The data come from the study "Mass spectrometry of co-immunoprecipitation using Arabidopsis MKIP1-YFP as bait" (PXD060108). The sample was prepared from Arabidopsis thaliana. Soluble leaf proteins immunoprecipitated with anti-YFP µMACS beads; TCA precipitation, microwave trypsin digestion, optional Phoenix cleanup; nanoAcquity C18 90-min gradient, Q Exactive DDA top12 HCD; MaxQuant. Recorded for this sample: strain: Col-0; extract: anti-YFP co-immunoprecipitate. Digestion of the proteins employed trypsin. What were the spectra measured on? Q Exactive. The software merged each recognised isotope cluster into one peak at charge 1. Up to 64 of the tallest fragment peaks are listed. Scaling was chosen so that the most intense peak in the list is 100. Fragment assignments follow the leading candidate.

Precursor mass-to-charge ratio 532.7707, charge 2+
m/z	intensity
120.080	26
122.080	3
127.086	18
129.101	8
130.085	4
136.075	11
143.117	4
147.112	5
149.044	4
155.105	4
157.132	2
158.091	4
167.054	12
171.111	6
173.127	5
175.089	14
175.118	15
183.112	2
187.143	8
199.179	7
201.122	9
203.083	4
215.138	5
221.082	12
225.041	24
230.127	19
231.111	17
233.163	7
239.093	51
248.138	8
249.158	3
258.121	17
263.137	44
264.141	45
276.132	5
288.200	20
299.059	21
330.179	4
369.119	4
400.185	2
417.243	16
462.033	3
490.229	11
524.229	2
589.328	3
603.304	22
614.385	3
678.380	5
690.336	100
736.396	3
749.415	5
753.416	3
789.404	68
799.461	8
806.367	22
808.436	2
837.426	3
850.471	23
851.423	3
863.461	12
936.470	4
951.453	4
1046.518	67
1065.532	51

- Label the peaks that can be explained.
    175.118 y1 +R
  288.200 y2 +L
  417.243 y3 +E
  603.304 y5 +AD
  690.336 y6 +S
  789.404 y7 +V
  936.470 y8 +F
  276.132 b2 +QF
  158.091 y1-NH3
  258.121 b2-H2O
  248.138 a2
  120.080 F immonium

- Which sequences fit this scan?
  QFVSADELR [99%]

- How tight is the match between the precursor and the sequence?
  The error is -2.8 ppm, given a calculated m/z of 532.7722.

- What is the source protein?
  NO-associated protein 1, chloroplastic/mitochondrial (NOA1, Q66GP9), residues 171 to 179 (other genes whose proteins hold it: 4).

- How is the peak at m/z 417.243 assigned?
  m/z 417.243 is identified as y3, representing the last 3 residues (ELR), charge 1+.